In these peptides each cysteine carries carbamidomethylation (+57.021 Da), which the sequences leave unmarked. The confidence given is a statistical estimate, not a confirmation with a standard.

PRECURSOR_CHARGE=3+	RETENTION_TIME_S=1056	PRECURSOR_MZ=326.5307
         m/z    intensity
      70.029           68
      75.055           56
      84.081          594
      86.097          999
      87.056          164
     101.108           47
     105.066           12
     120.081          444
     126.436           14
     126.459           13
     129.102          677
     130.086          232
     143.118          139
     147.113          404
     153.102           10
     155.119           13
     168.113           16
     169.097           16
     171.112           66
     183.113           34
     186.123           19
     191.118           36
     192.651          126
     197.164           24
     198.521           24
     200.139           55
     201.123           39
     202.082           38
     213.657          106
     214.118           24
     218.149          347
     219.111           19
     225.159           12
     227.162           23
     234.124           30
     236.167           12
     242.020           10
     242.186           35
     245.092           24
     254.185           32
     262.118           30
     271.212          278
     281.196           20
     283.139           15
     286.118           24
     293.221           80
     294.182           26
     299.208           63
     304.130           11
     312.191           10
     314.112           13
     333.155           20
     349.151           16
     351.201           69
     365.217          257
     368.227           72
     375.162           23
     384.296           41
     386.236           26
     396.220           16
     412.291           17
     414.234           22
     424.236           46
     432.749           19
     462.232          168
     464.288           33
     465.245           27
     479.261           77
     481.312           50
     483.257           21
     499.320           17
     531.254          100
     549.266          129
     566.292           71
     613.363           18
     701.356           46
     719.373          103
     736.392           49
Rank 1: LKGLSNFAK
Posterior probability: 0.99
Competing matches: none close
Mods: none; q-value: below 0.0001; From protein: Pyrimidine-specific carbamoyl phosphate synthase-aspartate carbamoyl transferase (SMACR_00930, A0A8S8ZWV7); Organism: Sordaria macrospora
Assignments:
147.113 y1+
218.149 y2+
365.217 y3+
183.113 y3++
479.261 y4+
566.292 y5+
736.392 y7+
432.749 y8++
242.186 b2+
299.208 b3+
412.291 b4+
499.320 b5+
613.363 b6+
129.102 y1-H2O+
130.086 y1-NH3+
200.139 y2-H2O+
201.123 y2-NH3+
462.232 y4-NH3+
549.266 y5-NH3+
719.373 y7-NH3+
424.236 y8-NH3++
225.159 b2-NH3+
281.196 b3-H2O+
481.312 b5-H2O+
271.212 a3+
384.296 a4+
143.118 int(GL-CO)
171.112 int(GL)
186.123 int(KG)
191.118 int(FA-CO)
202.082 int(SN)
219.111 int(FA)
234.124 int(NF-CO)
262.118 int(NF)
333.155 int(NFA)
349.151 int(SNF)
386.236 int(KGLS)
84.081 Imm-K-NH3
86.097 Imm-L/I
87.056 Imm-N
101.108 Imm-K
120.081 Imm-F

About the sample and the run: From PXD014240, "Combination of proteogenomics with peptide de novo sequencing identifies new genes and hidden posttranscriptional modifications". The specimen is from Sordaria macrospora. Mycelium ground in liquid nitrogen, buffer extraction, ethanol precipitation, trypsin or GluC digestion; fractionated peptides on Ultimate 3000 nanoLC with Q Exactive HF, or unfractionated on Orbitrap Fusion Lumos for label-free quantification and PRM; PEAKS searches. Conditions of this sample: strain: R19027 (wild type); genotype: wild type; genome: PRJNA391581; material: mycelium; time: 7 days; medium: BMM liquid medium; method: trypsin digestion, pH 8. Proteins were subjected to digestion with trypsin.